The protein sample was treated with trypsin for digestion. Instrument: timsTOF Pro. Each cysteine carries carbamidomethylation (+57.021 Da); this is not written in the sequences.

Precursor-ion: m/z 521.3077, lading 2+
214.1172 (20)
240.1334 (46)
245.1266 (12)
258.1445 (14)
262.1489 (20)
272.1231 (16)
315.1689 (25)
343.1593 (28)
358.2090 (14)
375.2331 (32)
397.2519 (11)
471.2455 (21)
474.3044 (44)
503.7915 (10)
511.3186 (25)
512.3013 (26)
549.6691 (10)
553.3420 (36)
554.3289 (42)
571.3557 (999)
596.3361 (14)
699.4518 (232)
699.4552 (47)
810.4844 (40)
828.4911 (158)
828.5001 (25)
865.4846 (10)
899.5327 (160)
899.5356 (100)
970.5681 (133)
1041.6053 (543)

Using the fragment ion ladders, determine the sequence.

A precursor at m/z 521.3077 with charge 2+ means a neutral mass of 1040.601 Da.

In the y series, reading runs from the C-terminus and begins at water plus a proton (19.018):
y2 262.1489: +243.1311 = tentatively D + K, or R + S, order unknown
y3 375.2331: +113.0842 = L/I
y4 474.3044: +99.0713 = V
y5 571.3557: +97.0513 = P
y6 699.4518: +128.0961 = K
y7 828.4911: +129.0393 = E
y8 899.5327: +71.0416 = A
y9 970.5681: +71.0354 = A
From the final y ion to the full peptide (MH+): 71.04 = A

b series, read from the N-terminus, starting from a proton (1.007):
b ion 214.1172: +213.1099 = tentatively G + R, or N + V, order unknown
b ion 343.1593: +129.0421 = E

That gives AAAEKPVL(243.1311 Da); these steps do not settle the rest. Read L as L or I.

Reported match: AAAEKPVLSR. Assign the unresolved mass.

SR weighs 243.133, for the gap of 243.1311.
Total: 1040.598 Da calculated, 1040.601 Da from the precursor.

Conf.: high, 99%
Fragment ions: b3 = 214.1172; internal-EK-H2O = 240.1334; y2-NH3 = 245.1266; internal-EK = 258.1445; y2 = 262.1489; internal-AAE = 272.1231; b4 = 343.1593; y3-NH3 = 358.2090; y3 = 375.2331; y4 = 474.3044; prec-H2O 2+ = 512.3013; y5-H2O = 553.3420; y5-NH3 = 554.3289; y5 = 571.3557; y6 = 699.4518; y7-H2O = 810.4844; y7 = 828.4911; y8 = 899.5327; y9 = 970.5681; prec = 1041.6053